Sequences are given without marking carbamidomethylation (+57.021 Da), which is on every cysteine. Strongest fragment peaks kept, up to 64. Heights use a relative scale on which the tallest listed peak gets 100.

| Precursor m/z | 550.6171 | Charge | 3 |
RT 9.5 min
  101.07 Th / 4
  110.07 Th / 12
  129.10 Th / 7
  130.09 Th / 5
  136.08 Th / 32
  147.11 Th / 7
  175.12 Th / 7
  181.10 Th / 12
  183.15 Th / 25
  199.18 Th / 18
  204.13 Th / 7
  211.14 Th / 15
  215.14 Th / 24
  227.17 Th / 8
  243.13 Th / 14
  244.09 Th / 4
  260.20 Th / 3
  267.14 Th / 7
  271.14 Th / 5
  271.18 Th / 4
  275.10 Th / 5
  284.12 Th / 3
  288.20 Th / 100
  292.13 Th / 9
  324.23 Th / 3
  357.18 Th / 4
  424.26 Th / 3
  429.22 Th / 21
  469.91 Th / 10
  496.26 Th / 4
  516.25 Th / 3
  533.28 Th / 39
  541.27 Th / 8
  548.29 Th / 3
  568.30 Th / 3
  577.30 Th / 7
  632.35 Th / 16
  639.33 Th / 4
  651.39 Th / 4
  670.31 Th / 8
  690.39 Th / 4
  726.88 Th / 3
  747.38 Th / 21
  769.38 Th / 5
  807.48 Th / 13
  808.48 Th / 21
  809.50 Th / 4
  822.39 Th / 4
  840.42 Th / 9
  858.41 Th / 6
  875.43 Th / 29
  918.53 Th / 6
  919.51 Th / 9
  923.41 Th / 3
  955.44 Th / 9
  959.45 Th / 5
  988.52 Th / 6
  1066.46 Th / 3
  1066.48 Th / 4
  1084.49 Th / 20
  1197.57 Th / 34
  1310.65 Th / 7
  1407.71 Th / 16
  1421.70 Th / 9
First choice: LEPIIEDAVEHEQK
Conf.: high
Elemental formula: C72H116N18O26 | Precursor error: -0.8 ppm | Share of listed intensity explained: 30% | Cleavages seen: 10 of 13
Assignments:
147.11: y1 +K
541.27: y4 +HEQ
271.14: y4²⁺
670.31: y5 +E
769.38: y6 +V
840.42: y7 +A
955.44: y8 +D
1084.49: y9 +E
1197.57: y10 +I
1310.65: y11 +I
1407.71: y12 +P
469.91: y12³⁺
243.13: b2 +LE
129.10: y1-H2O
130.09: y1-NH3
1066.48: y9-H2O
215.14: a2
324.23: int PII
568.30: int PIIED
639.33: int PIIEDA
101.07: imm. Q
110.07: imm. H

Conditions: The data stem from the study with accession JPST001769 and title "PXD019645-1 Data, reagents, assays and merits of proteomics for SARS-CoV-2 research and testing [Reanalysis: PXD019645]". enzyme=trypsin. Instrument | Orbitrap Fusion Lumos.